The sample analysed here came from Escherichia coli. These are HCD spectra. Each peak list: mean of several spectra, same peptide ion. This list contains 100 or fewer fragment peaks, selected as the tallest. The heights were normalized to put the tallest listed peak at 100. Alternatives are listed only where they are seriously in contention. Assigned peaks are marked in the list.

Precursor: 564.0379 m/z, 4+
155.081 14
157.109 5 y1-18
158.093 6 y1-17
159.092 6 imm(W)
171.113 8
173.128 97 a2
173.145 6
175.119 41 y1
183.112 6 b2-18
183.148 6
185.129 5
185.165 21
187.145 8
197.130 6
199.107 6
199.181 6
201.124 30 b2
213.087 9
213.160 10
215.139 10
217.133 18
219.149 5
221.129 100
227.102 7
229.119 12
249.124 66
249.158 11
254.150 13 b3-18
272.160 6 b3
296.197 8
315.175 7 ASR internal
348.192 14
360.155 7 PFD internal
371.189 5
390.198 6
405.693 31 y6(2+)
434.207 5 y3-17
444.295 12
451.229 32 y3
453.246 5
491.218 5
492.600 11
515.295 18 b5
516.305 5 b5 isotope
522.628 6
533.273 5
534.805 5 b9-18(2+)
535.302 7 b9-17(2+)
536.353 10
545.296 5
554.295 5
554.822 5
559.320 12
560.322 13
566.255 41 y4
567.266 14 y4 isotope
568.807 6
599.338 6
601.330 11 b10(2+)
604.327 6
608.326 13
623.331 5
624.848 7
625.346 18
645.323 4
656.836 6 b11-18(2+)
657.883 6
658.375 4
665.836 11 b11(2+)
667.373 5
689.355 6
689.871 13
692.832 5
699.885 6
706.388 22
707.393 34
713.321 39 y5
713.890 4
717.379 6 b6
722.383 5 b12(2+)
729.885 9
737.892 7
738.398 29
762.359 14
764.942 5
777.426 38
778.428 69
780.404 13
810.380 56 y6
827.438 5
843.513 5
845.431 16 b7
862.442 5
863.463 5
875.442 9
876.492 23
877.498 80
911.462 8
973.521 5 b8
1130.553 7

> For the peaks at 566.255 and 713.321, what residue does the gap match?
The distance between the peaks is 147.066, which fits the residue mass of phenylalanine (F), 147.068.

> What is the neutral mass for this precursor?
(m/z − 1.00728) × 4 = 2252.122 Da.

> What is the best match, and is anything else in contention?
* SLASRW[+15.9949]QKIDEIPFDFER, 99%

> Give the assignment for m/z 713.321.
m/z 713.321 is labelled y5, which refers to the last 5 residues (FDFER), charge 1+.

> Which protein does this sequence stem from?
Magnesium-transporting ATPase, P-type 1 (mgtA, P0ABB8), residues 432 to 449.